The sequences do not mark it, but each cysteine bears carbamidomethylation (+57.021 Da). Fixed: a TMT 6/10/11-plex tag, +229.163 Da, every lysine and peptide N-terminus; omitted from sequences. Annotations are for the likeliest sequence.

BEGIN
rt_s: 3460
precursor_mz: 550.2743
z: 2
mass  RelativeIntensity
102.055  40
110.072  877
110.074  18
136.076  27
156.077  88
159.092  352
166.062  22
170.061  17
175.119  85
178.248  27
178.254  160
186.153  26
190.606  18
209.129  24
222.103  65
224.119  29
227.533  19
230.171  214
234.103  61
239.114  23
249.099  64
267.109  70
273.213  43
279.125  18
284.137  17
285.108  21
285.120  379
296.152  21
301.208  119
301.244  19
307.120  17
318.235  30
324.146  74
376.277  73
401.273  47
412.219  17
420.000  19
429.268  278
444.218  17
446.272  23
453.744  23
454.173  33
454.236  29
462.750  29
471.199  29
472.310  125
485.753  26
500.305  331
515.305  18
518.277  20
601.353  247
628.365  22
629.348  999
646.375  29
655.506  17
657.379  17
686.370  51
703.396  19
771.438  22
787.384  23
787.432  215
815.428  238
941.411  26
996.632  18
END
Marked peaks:
* 285.120 = y2 +HE
* 471.199 = y3 +W
* 301.208 = b1 +A
* 429.268 = b2 +Q
* 500.305 = b3 +A
* 629.348 = b4 +E
* 815.428 = b5 +W
* 267.109 = y2-18
* 273.213 = a1
* 401.273 = a2
* 472.310 = a3
* 601.353 = a4
* 787.432 = a5
* 296.152 = internal-WH-28
* 324.146 = internal-WH
* 102.055 = E immonium
* 110.072 = H immonium
* 159.092 = W immonium
* 230.171 = cleaved tag
Leading candidate: AQAEWHE
Assignment confidence: 90%
Next best: n/a
Calculated mass: 1098.5297 Da | Mass error: +3.9 ppm | Explained intensity: 76% | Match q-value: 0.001 | Protein match: Major membrane immunogen, membrane-anchored lipoprotein (Dhaf_1503, B8FP30) | Protein's organism: Desulfitobacterium hafniense | Order not shown by the fragments: H6-E7

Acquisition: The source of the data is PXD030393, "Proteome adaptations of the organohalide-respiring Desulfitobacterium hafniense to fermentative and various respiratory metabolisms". Sample species: Desulfitobacterium hafniense DCB-2. Sample conditions: strain: DCB-2; material: cells; extract: OFF-Gel peptide fraction; fraction: 02. The protease used was trypsin. The instrument was Orbitrap Fusion Lumos, and the fragmentation method was HCD.